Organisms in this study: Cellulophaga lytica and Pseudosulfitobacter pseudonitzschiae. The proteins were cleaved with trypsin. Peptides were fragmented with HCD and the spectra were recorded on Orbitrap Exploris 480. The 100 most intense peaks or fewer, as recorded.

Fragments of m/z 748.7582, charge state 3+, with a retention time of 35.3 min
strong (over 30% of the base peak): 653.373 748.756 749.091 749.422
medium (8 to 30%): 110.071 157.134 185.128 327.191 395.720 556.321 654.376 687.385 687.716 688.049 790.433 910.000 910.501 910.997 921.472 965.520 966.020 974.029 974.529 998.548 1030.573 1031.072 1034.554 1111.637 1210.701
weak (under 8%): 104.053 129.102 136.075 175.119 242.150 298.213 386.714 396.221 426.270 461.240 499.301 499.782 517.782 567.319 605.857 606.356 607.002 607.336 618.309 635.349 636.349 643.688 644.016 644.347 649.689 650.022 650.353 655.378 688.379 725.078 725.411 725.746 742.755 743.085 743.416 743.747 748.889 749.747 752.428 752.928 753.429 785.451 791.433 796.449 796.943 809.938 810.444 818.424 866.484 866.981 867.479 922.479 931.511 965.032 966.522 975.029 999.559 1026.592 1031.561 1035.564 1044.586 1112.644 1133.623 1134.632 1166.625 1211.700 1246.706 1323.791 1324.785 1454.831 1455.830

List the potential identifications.
ALLQSLDKEIVIMHPGPINR
Confidence in the match: confident
Competing matches: n/a

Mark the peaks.
ion	m/z
M immonium	104.053
H immonium	110.071
a2	157.134
y1	175.119
b2	185.128
LQ internal	242.150
b3	298.213
y6++	327.191
y7++	395.720
y7++ 13C	396.221
b4	426.270
y8++	461.240
y4	499.301
b9++	499.782
y9++	517.782
y5	556.321
y10++	567.319
b11++	605.857
b11++ 13C	606.356
y6-NH3	636.349
y17+++	649.689
y17+++ 13C	650.022
y17+++ 13C2	650.353
y6	653.373
y6 13C	654.376
y6 13C2	655.378
y18+++	687.385
y18+++ 13C	687.716
y18+++ 13C2	688.049
y18+++ 13C3	688.379
y19+++	725.078
y19+++ 13C	725.411
y19+++ 13C2	725.746
precursor-H2O+++	742.755
precursor-H2O+++ 13C	743.085
precursor-H2O+++ 13C2	743.416
precursor-H2O+++ 13C3	743.747
precursor+++	748.756
precursor+++ 13C	749.091
precursor+++ 13C2	749.422
y13++	752.428
y13++ 13C	752.928
y13++ 13C2	753.429
y7	790.433
y7 13C	791.433
b14++	796.449
y14++	809.938
y14++ 13C	810.444
y15++	866.484
y15++ 13C	866.981
y15++ 13C2	867.479
y16++	910.000
y16++ 13C	910.501
y16++ 13C2	910.997
y8	921.472
y8 13C	922.479
y17-H2O++	965.032
y17-NH3++	965.520
y17-NH3++ 13C	966.020
y17-NH3++ 13C2	966.522
y17++	974.029
y17++ 13C	974.529
y17++ 13C2	975.029
b9	998.548
b9 13C	999.559
y18++	1030.573
y18++ 13C	1031.072
y9	1034.554
y9 13C	1035.564
b10	1111.637
b10 13C	1112.644
y10	1133.623
y10 13C	1134.632
b11	1210.701
b11 13C	1211.700
y11	1246.706
b12	1323.791
b12 13C	1324.785
b13	1454.831
b13 13C	1455.830